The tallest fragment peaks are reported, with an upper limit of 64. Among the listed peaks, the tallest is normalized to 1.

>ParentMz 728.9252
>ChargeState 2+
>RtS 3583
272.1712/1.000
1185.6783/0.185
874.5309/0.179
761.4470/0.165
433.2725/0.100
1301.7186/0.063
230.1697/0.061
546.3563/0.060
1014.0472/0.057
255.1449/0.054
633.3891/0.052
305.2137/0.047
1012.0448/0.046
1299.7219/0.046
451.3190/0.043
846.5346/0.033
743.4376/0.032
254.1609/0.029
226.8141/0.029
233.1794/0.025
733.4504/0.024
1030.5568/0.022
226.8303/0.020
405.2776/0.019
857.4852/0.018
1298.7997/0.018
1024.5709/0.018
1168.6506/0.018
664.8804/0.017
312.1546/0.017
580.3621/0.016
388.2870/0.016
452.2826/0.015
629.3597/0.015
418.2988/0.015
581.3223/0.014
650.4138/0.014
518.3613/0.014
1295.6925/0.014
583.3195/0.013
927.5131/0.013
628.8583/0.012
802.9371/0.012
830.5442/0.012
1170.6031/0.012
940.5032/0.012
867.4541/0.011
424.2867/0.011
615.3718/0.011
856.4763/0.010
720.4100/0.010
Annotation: 272.1712 = y2+ +PR | 583.3195 = y5+ +PVD | 1024.5709 = y9+ | 433.2725 = b1+ +(+304.21)-Q | 546.3563 = b2+ +L | 633.3891 = b3+ +S | 761.4470 = b4+ +Q | 874.5309 = b5+ +L | 1185.6783 = b8+ +PVD | 254.1609 = y2-H2O+ | 255.1449 = y2-NH3+ | 615.3718 = b3-H2O+ | 743.4376 = b4-H2O+ | 1168.6506 = b8-NH3+ | 405.2776 = a1+ | 518.3613 = a2+ | 733.4504 = a4+ | 846.5346 = a5+ | 720.4100 = parent-NH3++ | 312.1546 = PVD internal | 305.2137 = cleaved tag
Possible identities:
  (+304.21)-QLSQLPVDPR - very strong
Mods: a TMTpro tag on the N-terminus | Precursor error: -0.8 ppm | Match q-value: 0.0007 | Observed mass: 1455.836 Da

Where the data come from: The digest was prepared with trypsin. Which instrument? Orbitrap Fusion Lumos.